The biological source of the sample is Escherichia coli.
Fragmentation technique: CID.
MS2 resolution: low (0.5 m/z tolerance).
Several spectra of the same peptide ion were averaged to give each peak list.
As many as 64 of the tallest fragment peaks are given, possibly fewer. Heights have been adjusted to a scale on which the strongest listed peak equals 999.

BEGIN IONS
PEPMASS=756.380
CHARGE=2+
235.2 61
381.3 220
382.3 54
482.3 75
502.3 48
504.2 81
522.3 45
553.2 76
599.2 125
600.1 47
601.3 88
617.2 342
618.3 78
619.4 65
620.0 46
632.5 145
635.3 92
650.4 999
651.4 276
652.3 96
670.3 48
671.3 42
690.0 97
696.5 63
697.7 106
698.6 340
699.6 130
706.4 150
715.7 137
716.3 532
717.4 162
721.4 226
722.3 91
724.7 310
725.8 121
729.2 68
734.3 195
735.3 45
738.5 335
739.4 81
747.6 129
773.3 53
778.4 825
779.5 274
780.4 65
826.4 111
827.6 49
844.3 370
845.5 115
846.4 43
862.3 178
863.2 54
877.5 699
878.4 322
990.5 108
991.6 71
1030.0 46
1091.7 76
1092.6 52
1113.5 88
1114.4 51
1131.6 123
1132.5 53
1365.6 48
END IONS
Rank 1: DGTM(ox)TLVGAPATPHK - 99%
Monoisotopic mass: 1510.7450 Da
Share of listed intensity explained: 71%
Cleavages seen: 12 of 14
Order not shown by the fragments: D1-G2, P13-H14
Fragment annotation: y3+ 381.3, y4+ 482.3, y5+ 553.2, y6+ 650.4, y7+ 721.4, y8+ 778.4, y9+ 877.5, y10+ 990.5, y11+ 1091.7, y12++ 620.0, y13++ 670.3, b5+ 522.3, b6+ 635.3, b7+ 734.3, b9+ 862.3, b12+ 1131.6, b14+ 1365.6, y14-H2O++ 690.0, b5-H2O+ 504.2, b6-H2O+ 617.2, b7-H2O+ 716.3, b8-H2O+ 773.3, b9-H2O+ 844.3, b12-H2O+ 1113.5, precursor-H2O++ 747.6, y3+ iso1 382.3, b6-H2O+ iso1 618.3, y6+ iso1 651.4, b7-H2O+ iso1 717.4, y7+ iso1 722.3, b7+ iso1 735.3, y8+ iso1 779.5, b9+ iso1 863.2, y9+ iso1 878.4, y10+ iso1 991.6, y11+ iso1 1092.6, b12-H2O+ iso1 1114.4, b12+ iso1 1132.5